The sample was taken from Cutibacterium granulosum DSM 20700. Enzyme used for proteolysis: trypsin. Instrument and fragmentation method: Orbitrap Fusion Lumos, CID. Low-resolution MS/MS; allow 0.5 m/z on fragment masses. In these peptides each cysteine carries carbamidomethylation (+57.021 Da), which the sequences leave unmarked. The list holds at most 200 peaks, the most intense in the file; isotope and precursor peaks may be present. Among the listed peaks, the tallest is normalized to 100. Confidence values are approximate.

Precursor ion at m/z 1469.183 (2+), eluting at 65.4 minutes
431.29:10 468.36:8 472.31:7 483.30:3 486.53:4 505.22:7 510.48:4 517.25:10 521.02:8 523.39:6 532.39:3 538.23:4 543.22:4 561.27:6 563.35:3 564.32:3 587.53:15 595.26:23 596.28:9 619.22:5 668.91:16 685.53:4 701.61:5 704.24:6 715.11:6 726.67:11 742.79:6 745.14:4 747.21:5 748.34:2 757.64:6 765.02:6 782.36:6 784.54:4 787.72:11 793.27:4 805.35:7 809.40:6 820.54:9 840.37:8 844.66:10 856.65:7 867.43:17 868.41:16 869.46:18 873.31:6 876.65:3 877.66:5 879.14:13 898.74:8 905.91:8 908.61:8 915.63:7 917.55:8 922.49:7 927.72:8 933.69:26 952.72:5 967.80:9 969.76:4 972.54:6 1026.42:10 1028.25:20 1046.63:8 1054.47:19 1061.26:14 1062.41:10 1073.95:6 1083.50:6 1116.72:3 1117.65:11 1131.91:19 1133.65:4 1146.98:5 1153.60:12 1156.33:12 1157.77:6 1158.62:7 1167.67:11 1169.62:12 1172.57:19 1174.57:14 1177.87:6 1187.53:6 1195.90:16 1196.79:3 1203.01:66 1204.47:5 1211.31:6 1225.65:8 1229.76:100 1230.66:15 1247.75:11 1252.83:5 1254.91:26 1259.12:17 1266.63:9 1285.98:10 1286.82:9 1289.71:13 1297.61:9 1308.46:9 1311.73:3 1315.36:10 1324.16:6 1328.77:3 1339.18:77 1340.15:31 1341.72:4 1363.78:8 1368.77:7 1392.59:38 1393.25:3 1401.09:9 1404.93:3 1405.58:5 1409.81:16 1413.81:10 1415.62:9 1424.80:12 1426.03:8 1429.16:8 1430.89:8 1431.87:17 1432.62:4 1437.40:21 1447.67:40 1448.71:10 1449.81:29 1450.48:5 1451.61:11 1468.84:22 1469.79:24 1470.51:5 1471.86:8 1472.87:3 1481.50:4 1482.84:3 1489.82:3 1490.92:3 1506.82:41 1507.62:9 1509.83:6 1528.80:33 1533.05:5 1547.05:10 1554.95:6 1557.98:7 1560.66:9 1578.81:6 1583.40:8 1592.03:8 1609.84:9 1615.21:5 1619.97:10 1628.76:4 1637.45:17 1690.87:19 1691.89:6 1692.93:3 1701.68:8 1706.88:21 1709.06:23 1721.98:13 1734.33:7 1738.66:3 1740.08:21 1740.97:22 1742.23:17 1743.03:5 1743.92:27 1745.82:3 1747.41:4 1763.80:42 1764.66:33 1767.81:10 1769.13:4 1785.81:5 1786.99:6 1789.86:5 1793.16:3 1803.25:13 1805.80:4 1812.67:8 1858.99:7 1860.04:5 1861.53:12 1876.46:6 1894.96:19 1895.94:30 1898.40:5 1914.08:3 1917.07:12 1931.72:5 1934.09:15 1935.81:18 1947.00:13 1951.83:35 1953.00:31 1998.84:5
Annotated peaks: 505.22 is y4, 933.69 is y8, 1157.77 is b11-NH3, 1169.62 is y21^2, 1174.57 is b11, 1229.76 is y11, 1230.66 is y11 iso1, 1339.18 is y25^2, 1392.59 is y12, 1413.81 is b14-H2O, 1431.87 is b14, 1489.82 is y13-NH3, 1506.82 is y13, 1507.62 is y13 iso1, 1528.80 is b15-NH3, 1619.97 is y14, 1690.87 is b16-H2O, 1706.88 is y15, 1709.06 is b16, 1745.82 is y16-H2O, 1763.80 is y16, 1764.66 is y16 iso1, 1805.80 is b17, 1858.99 is b18-H2O, 1894.96 is y17, 1951.83 is y18, 1953.00 is y18 iso1
Matches: {"LM[Oxidation]PGQGCILGMGSINYPAQWQGGSDQR": "90%"}
Molecular formula: C124H193N37O40S3
Intensity explained: 29%
Protein match: Alpha-ketoglutarate decarboxylase (kgd, U1F1W3)
Organism: Cutibacterium granulosum
Precursor neutral mass: 2936.351 Da
Residues whose order the peaks leave open: L1-M2, P3-G6, C7-L9, A18-Q19, W20-G23, S24-R27